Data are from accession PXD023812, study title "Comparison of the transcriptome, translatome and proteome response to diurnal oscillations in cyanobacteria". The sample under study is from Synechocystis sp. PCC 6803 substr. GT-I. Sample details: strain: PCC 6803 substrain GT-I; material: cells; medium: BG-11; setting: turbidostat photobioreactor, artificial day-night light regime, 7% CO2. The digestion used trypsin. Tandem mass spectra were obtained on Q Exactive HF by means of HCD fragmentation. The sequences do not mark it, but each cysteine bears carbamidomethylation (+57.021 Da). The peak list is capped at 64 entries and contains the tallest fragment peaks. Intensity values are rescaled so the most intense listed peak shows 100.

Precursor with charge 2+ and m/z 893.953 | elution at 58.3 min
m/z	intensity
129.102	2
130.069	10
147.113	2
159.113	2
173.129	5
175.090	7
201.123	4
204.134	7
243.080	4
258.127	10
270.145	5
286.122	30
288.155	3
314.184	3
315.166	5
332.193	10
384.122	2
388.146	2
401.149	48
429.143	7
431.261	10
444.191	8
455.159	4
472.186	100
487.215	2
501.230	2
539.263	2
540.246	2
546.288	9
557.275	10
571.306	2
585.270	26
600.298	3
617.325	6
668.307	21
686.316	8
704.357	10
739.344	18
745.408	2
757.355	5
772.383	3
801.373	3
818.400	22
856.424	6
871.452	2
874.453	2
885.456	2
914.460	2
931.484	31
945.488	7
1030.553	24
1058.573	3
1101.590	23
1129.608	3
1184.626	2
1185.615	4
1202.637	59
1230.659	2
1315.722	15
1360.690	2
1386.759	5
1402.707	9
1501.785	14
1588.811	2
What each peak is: 147.113 -> y1 +K | 204.134 -> y2 +G | 332.193 -> y3 +Q | 431.261 -> y4 +V | 546.288 -> y5 +D | 617.325 -> y6 +A | 704.357 -> y7 +S | 818.400 -> y8 +N | 931.484 -> y9 +I | 1030.553 -> y10 +V | 1101.590 -> y11 +A | 1202.637 -> y12 +T | 1315.722 -> y13 +I | 1386.759 -> y14 +A | 1501.785 -> y15 +D | 286.122 -> b2 +(+26.02)-MQ | 401.149 -> b3 +D | 472.186 -> b4 +A | 585.270 -> b5 +I | 686.316 -> b6 +T | 757.355 -> b7 +A | 856.424 -> b8 +V | 129.102 -> y1-H2O | 314.184 -> y3-H2O | 315.166 -> y3-NH3 | 600.298 -> y6-NH3 | 801.373 -> y8-NH3 | 914.460 -> y9-NH3 | 1184.626 -> y12-H2O | 1185.615 -> y12-NH3 | 384.122 -> b3-NH3 | 455.159 -> b4-NH3 | 668.307 -> b6-H2O | 739.344 -> b7-H2O | 130.069 -> a1 | 258.127 -> a2 | 444.191 -> a4 | 557.275 -> a5 | 388.146 -> internal NSAD
Best hit: (+26.02)-MQDAITAVINSADVQGK (highly likely)
Calculated monoisotopic mass: 1785.8931 Da
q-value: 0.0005
Source protein: Allophycocyanin beta chain (apcB, Q01952)
Residues: 1-17
Protein's organism: Synechocystis sp.
Stretches of unproven order: M1-Q2